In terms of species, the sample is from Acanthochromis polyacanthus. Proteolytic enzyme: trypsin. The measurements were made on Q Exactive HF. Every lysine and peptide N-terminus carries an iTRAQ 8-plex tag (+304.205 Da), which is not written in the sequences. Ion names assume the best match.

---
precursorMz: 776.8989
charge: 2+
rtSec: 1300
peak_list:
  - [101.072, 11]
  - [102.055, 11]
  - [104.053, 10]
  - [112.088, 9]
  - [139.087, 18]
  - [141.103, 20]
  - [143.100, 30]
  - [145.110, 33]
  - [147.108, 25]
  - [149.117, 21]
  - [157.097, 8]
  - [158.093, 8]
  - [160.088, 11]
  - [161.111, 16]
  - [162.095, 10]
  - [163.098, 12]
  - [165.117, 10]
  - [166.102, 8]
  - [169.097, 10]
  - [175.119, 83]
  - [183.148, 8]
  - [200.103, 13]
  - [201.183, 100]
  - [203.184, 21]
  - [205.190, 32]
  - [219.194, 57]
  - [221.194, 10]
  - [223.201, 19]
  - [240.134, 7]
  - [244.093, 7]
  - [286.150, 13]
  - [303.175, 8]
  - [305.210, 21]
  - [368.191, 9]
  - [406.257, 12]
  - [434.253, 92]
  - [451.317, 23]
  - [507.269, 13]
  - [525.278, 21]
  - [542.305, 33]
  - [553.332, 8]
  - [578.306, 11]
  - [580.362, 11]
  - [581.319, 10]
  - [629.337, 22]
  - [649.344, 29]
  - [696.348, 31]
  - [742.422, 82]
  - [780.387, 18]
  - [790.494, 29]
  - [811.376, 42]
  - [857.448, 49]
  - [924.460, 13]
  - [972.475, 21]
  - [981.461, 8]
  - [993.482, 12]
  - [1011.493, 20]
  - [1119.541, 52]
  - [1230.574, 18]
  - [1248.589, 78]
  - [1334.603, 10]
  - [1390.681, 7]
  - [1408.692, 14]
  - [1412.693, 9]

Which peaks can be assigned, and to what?
175.12,y1
303.18,y2
542.31,y5
629.34,y6
742.42,y7
857.45,y8
972.48,y9
1119.54,y10
434.25,b1
581.32,b2
696.35,b3
811.38,b4
924.46,b5
1011.49,b6
158.09,y1-NH3
286.15,y2-NH3
525.28,y5-NH3
993.48,b6-H2O
406.26,a1
553.33,a2
141.10,int(PA-CO)
169.10,int(PA)
200.10,int(AQ)
240.13,int(PAA)
368.19,int(PAAQ)
101.07,imm(Q)
102.06,imm(E)
112.09,imm(R-NH3)
305.21,cleaved tag

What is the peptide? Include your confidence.
* EFDDLSPAAQR (prob. 99%)
Looks chimeric with: SDAAMSNEAQVEPLEK, charge 3, m/z 776.41; its peaks: y1 451.32, b2 507.27, b3 578.31, y2 580.36, b4 649.34, b5 780.39, y4 790.49, b7 981.46